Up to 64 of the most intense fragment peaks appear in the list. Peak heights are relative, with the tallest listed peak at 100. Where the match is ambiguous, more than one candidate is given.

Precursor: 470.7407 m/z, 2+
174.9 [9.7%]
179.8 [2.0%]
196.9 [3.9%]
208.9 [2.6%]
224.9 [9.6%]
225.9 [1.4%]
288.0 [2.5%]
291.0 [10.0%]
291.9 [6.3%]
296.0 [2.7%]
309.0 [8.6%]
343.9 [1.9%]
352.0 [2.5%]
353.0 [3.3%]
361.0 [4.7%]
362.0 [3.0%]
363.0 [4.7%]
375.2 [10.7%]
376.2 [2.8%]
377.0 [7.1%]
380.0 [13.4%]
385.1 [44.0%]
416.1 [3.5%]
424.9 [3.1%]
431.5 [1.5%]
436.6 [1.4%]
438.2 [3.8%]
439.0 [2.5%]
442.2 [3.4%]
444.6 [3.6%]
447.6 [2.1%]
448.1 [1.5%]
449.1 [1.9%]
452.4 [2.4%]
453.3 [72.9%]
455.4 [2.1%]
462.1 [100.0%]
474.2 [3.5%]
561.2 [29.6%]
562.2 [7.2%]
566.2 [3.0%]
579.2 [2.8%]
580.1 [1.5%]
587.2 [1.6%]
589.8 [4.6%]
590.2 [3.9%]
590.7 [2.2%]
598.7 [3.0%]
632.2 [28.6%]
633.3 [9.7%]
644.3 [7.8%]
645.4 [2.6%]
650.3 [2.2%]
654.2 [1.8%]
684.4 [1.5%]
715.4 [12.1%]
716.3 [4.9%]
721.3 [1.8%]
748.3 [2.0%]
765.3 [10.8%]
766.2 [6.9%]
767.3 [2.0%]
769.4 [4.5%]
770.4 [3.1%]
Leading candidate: GNHAWSLR
Confidence: 0.99
PTMs: none
Chemical formula: C41H61N15O11
Monoisotopic mass: 939.4675 Da
Precursor error: -0.7 ppm
Bond coverage: 6 of 7
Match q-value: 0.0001
Residues the ladder does not order: G1-N2
Fragment ions: 462.1 (precursor-H2O++), 385.1 (y6++), 561.2 (y4+), 632.2 (y5+), 380.0 (b4+), 375.2 (y3+), 291.0 (b3-H2O+), 633.3 (y5+ isotope), 174.9 (y1+), 309.0 (b3+), 562.2 (y4+ isotope), 363.0 (b4-NH3+), 769.4 (y6+), 566.2 (b5+), 376.2 (y3+ isotope), 352.0 (a4+), 288.0 (y2+)

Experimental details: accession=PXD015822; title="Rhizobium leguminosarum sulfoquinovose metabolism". The sample was obtained from Rhizobium cf. leguminosarum. Sample details: material: whole cell lysate; treatment: sulfoquinovose. The protease used was trypsin. Instrument and fragmentation method: LTQ Orbitrap Elite, CID. Fragment masses are of low resolution, good to about 0.5 m/z.